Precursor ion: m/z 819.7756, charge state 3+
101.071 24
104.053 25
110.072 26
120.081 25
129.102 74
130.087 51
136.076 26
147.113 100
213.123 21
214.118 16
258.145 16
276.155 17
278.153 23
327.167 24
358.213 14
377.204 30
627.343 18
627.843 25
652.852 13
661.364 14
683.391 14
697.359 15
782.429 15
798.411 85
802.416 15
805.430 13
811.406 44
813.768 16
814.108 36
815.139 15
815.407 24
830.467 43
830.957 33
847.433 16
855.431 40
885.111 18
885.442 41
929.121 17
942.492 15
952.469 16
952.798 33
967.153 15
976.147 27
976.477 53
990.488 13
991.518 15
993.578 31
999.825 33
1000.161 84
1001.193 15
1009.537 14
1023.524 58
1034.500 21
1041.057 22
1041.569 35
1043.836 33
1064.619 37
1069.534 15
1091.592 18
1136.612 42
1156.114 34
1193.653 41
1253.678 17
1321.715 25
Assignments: 101.07 [imm Q] | 129.10 [y1-H2O] | 130.09 [y1-NH3] | 136.08 [imm Y] | 147.11 [y1] | 214.12 [b2] | 258.15 [y2-H2O] | 276.16 [y2] | 377.20 [y3] | 652.85 [y11-NH3++] | 661.36 [y11++] | 697.36 [b13++] | 798.41 [b7] | 813.77 [parent-H2O+++] | 814.11 [parent-NH3+++] | 830.47 [y15++] | 855.43 [b8] | 991.52 [b18++] | 993.58 [y8] | 1023.52 [b10] | 1041.06 [b19++] | 1064.62 [y9] | 1091.59 [b20++] | 1136.61 [b11] | 1156.11 [b21++] | 1193.65 [y10] | 1321.72 [y11]
Proposed peptide: [Carbamyl]-AVNLSRNGPALQEAYVRVVTEK
Confidence: 75%

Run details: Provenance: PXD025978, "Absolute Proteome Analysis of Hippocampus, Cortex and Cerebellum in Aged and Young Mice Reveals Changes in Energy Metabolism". The analysed material came from Mus musculus. Sample details: strain: C57BL/10J; extract: SDS lysate, MED FASP LysC and trypsin digest. Protein cleavage by trypsin. Spectra were recorded on Q Exactive HF using HCD fragmentation.